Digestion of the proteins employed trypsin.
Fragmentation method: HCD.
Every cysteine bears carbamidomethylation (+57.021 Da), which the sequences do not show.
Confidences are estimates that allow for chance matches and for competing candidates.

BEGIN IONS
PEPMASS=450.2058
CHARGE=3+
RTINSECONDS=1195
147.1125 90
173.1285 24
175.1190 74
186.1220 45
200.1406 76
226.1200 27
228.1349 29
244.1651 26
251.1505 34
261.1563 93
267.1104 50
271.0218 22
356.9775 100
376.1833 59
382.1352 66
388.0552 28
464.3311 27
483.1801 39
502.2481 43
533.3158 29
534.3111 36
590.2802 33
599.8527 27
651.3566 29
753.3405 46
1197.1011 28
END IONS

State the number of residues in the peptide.
12 residues.

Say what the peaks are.
y1 +K	147.1125
y3 +GG	261.1563
y4 +D	376.1833
y6 +DV	590.2802
y7 +Y	753.3405
y9++ +HL	502.2481
b4	483.1801
y2-H2O	186.1220
internal DEH	382.1352

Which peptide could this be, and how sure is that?
TDEHLYDVDGGK
Estimated probability: 99%

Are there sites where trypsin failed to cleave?
The peptide contains none.

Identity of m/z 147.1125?
The signal at m/z 147.1125 corresponds to y1, namely the last residue (K), charge 1+.

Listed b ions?
b4.